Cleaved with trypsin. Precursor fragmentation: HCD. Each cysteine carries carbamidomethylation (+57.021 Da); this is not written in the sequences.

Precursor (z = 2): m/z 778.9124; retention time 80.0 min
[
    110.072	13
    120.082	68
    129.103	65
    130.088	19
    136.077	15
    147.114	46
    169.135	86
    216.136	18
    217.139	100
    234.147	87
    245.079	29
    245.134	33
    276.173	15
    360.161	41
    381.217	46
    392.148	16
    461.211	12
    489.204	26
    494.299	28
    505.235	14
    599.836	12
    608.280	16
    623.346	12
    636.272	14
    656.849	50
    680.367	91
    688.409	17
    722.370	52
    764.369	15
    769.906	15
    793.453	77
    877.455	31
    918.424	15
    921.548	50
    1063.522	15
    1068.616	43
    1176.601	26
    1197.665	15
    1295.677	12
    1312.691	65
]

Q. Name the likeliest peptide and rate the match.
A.
* LMDEFKIGELFSK, near certain, 99%

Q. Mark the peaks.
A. Imm-F = 120.082; y1-H2O = 129.103; y1-NH3 = 130.088; y1 = 147.114; y2-H2O = 216.136; a2 = 217.139; y2 = 234.147; internal DE = 245.079; b2 = 245.134; internal FK = 276.173; b3 = 360.161; y3 = 381.217; internal DEF = 392.148; a4 = 461.211; b4 = 489.204; y4 = 494.299; a5 = 608.280; y5 = 623.346; b5 = 636.272; y11^2 = 656.849; y6 = 680.367; y12^2 = 722.370; b6 = 764.369; prec-H2O^2 = 769.906; y7 = 793.453; b7 = 877.455; y8 = 921.548; b9 = 1063.522; y9 = 1068.616; b10 = 1176.601; y10 = 1197.665; y11 = 1312.691

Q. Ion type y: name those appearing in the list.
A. y1, y2, y3, y4, y5, y6, y7, y8, y9, y10, y11 and y12.

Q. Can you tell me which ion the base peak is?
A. m/z 217.139 is a2: the first 2 residues (LM), charge 1+, minus CO.

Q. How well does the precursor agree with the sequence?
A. Taking 778.9051 as the calculated m/z, the error equals +9.4 ppm.

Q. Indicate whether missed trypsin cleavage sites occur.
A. Missed sites: 1, after K6.